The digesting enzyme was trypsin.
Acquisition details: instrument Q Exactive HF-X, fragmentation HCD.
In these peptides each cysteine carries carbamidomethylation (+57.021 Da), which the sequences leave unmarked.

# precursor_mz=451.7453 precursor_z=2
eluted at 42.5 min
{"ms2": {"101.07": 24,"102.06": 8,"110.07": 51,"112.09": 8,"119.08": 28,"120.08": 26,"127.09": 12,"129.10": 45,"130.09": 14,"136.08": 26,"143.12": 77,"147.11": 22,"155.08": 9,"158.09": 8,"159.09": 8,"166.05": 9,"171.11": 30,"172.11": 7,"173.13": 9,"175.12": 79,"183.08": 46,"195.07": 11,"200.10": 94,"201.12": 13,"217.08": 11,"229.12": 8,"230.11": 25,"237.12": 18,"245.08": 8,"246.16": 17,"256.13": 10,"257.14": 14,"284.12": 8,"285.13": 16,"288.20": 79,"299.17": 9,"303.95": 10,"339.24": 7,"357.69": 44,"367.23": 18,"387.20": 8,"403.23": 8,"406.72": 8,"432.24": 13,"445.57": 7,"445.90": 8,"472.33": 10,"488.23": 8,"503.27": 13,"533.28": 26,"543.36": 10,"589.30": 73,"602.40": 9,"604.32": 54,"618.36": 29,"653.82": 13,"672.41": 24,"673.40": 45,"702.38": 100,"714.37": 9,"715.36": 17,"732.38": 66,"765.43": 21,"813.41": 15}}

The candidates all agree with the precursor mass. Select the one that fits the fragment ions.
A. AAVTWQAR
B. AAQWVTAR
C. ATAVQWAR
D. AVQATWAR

Best fit: D
b and y ions matched to peaks: 2 for A, 2 for B, 3 for C and 8 for D.

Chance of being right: 99%
Peak labels:
| m/z | ion |
|---|---|
| 101.07 | Imm-Q |
| 112.09 | Imm-R-NH3 |
| 143.12 | a2 |
| 158.09 | y1-NH3 |
| 159.09 | Imm-W |
| 171.11 | b2 |
| 175.12 | y1 |
| 246.16 | y2 |
| 299.17 | b3 |
| 357.69 | y6-H2O++ |
| 432.24 | y3 |
| 533.28 | y4 |
| 604.32 | y5 |
| 714.37 | y6-H2O |
| 715.36 | y6-NH3 |
| 732.38 | y6 |